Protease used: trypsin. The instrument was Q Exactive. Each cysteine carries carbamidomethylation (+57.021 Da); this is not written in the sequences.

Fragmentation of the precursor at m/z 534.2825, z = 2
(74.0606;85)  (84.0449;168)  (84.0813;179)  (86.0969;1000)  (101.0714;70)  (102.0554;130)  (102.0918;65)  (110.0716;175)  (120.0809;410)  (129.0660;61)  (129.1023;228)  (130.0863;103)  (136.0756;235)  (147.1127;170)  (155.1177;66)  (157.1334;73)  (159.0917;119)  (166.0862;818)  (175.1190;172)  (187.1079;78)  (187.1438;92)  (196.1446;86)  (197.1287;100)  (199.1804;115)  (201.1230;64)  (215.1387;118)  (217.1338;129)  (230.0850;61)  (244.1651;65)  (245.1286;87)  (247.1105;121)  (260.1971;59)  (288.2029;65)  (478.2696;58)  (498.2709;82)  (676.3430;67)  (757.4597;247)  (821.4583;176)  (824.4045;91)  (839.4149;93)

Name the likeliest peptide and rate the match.
VM(ox)PFVAM(ox)IK 0.90

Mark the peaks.
| m/z | ion |
|---|---|
| 84.08 | immonium K-NH3 |
| 86.10 | immonium L/I |
| 120.08 | immonium F |
| 129.10 | y1-H2O |
| 130.09 | y1-NH3 |
| 147.11 | y1 |
| 247.11 | b2 |
| 260.20 | y2 |
| 478.27 | y4 |
| 757.46 | y7-CH4SO |
| 821.46 | y7 |

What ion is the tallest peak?
m/z 86.0969 is labelled immonium L/I, which refers to the immonium ion of leucine or isoleucine.

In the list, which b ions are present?
b2.

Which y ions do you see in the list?
y1, y2, y4 and y7.

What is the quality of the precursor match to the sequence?
The m/z should be 534.2850 in theory, so the error is -4.7 ppm.